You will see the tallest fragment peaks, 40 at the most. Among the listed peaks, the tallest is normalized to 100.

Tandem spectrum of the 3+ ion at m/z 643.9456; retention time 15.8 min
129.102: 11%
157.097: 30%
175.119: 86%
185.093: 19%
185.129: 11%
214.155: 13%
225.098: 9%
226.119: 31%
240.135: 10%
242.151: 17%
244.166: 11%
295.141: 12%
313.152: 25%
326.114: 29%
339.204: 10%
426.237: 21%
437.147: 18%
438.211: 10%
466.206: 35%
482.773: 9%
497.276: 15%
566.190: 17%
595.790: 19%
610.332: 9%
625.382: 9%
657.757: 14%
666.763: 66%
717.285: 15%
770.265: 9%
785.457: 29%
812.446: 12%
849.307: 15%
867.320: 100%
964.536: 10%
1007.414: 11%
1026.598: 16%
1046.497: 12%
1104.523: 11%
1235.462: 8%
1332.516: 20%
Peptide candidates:
  SPQLATPGSSHPGEEEC[Trioxidation]R (confidence 90%)
Mods: trioxidation on C17 | Calculated mass: 1928.8170 Da | Precursor error: -1.1 ppm | Share of listed intensity explained: 79% | Backbone bonds with an ion: 10 of 17 | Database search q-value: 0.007 | Protein: Histone-lysine N-methyltransferase SETD5 (SETD5, Q9C0A6) | Residues: 865-882 | Protein's organism: Homo sapiens | Measured neutral mass: 1928.815 Da
Fragment matches:
129.102: 11% [unknown]
157.097: 30% [a2]
175.119: 86% [y1]
185.093: 19% [b2]
185.129: 11% [int. LA]
214.155: 13% [int. QL-CO]
225.098: 9% [int. SH]
226.119: 31% [int. PQ]
240.135: 10% [unknown]
242.151: 17% [int. QL]
244.166: 11% [unknown]
295.141: 12% [b3-H2O]
313.152: 25% [b3]
326.114: 29% [y2]
339.204: 10% [int. PQL]
426.237: 21% [b4]
437.147: 18% [y3-H2O]
438.211: 10% [unknown]
466.206: 35% [int. PGSSH]
482.773: 9% [unknown]
497.276: 15% [b5]
566.190: 17% [y4-H2O]
595.790: 19% [unknown]
610.332: 9% [unknown]
625.382: 9% [unknown]
657.757: 14% [y12-H2O^2]
666.763: 66% [y12^2]
717.285: 15% [y13^2]
770.265: 9% [y6]
785.457: 29% [unknown]
812.446: 12% [unknown]
849.307: 15% [y7-H2O]
867.320: 100% [y7]
964.536: 10% [unknown]
1007.414: 11% [unknown]
1026.598: 16% [unknown]
1046.497: 12% [b11-NH3]
1104.523: 11% [unknown]
1235.462: 8% [y11]
1332.516: 20% [y12]

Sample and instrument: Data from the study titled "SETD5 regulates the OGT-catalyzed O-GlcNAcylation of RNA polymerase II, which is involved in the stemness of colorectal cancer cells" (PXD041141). Taxonomy: Homo sapiens. Sample details: strain: HEK293T; material: cells, anti-FLAG immunoprecipitate (SETD5 gel band); genotype: Flag-SETD5 and OGT overexpression; treatment: Thiamet-G (OGA inhibitor); extract: anti-FLAG immunoprecipitation, in-gel tryptic digest. The peptides come from proteins digested with trypsin. Instrument = Orbitrap Fusion Lumos; fragmentation = HCD.